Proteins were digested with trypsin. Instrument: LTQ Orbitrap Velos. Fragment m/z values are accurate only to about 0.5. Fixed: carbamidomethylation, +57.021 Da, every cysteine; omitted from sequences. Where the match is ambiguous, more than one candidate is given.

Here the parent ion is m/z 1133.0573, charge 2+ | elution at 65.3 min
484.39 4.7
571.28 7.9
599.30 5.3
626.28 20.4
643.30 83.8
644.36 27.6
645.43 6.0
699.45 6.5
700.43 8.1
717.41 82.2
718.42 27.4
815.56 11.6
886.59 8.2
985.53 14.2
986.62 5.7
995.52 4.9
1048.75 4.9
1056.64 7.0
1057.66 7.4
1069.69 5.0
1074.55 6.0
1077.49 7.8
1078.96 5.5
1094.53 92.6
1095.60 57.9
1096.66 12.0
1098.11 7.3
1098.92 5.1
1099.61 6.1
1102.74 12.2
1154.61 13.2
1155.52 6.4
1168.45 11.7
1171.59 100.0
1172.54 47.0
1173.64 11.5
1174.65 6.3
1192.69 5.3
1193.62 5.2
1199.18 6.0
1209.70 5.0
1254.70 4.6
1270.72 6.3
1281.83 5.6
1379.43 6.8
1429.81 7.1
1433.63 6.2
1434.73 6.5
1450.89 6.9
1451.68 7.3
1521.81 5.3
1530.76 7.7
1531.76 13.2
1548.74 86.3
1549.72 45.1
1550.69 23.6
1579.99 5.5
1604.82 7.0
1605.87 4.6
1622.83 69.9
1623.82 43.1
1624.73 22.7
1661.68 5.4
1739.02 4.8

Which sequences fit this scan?
RGTGGVDTAAVADVYDISNLDR
Estimated probability: 0.99

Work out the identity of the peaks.
717.41: y6, 995.52: y8, 1094.53: y9, 1209.70: y10, 1521.81: y14, 1622.83: y15, 643.30: b7, 815.56: b9, 886.59: b10, 985.53: b11, 1056.64: b12, 1171.59: b13, 1270.72: b14, 1548.74: b16, 699.45: y6-H2O, 700.43: y6-NH3, 1077.49: y9-NH3, 1604.82: y15-H2O, 626.28: b7-NH3, 1154.61: b13-NH3, 1530.76: b16-H2O, 1531.76: b16-NH3, 644.36: b7 13C, 718.42: y6 13C, 986.62: b11 13C, 1095.60: y9 13C, 1155.52: b13-NH3 13C, 1172.54: b13 13C, 1549.72: b16 13C, 1623.82: y15 13C

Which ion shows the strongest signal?
m/z 1171.59 is identified as b13, representing the first 13 residues (RGTGGVDTAAVAD), charge 1+.